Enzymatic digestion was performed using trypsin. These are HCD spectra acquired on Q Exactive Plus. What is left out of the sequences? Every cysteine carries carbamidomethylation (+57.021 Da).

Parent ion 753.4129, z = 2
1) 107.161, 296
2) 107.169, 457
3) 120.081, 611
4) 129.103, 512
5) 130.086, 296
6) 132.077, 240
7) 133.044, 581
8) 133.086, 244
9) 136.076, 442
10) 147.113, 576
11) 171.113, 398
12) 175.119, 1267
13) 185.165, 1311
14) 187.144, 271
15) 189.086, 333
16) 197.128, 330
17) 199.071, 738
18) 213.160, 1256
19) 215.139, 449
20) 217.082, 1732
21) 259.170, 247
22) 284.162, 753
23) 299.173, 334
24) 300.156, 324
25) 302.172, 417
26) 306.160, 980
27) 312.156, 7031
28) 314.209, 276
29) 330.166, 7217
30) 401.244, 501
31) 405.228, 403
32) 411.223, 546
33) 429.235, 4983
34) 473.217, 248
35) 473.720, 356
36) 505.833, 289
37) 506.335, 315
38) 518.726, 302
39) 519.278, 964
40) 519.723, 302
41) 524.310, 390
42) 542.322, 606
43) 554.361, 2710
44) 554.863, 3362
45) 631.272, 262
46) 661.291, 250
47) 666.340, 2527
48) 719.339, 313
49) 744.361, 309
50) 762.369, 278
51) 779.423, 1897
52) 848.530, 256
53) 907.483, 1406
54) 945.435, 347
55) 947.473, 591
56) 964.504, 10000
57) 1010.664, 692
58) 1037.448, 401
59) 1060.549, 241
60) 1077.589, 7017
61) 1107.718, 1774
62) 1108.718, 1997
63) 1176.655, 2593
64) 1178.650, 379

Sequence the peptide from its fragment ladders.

Precursor: m/z 753.4129; charge: 2+; neutral mass: 1504.811 Da.

y ions in order from the C-terminus, measured from water plus a proton (19.018):
y1 175.119: +156.101 = R
y2 306.160: +131.041 = M
y3 405.228: +99.068 = V
y5 666.340: +261.112 = possibly F + N
y6 779.423: +113.083 = L/I
y7 907.483: +128.060 = Q
y8 964.504: +57.021 = G
y9 1077.589: +113.085 = L/I
y10 1176.655: +99.066 = V
Going from the last y ion to the whole peptide (MH+): 329.16 = an unresolved gap

b-ion series, N-terminus onward, starting at 1.007 (a proton):
b2 217.082: +216.075 = possibly D + T, or E + S
b3 330.166: +113.084 = L/I
b4 429.235: +99.069 = V
b5 542.322: +113.087 = L/I

These singly charged ions give only part of the sequence: [gap 216.075]LVLGQL[gap 261.112]VMR. L is written for L/I.

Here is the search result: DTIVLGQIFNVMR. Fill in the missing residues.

Gap 216.075 -> DT (216.075)
Gap 261.112 -> FN (261.111)
Calculated mass 1504.807 Da; observed 1504.811 Da.

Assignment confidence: 0.99
Peak labels:
- 120.081: immonium F
- 171.113: int. LG
- 175.119: y(1)
- 185.165: int. IV-CO
- 187.144: int. TI-CO
- 189.086: a(2)
- 197.128: int. TI-H2O
- 199.071: b(2)-H2O
- 213.160: int. IV
- 215.139: int. TI
- 217.082: b(2)
- 299.173: int. LGQ
- 302.172: a(3)
- 306.160: y(2)
- 312.156: b(3)-H2O
- 314.209: int. TIV
- 330.166: b(3)
- 405.228: y(3)
- 411.223: b(4)-H2O
- 429.235: b(4)
- 524.310: b(5)-H2O
- 542.322: b(5)
- 666.340: y(5)
- 779.423: y(6)
- 907.483: y(7)
- 947.473: y(8)-NH3
- 964.504: y(8)
- 1077.589: y(9)
- 1176.655: y(10)
Likely also present: LADM(+15.99)TTINCLPPVLLSAVALK (3+), giving y(1) 147.113, b(3) 300.156, b(7) 762.369, y(10) 1010.664, y(11) 1107.718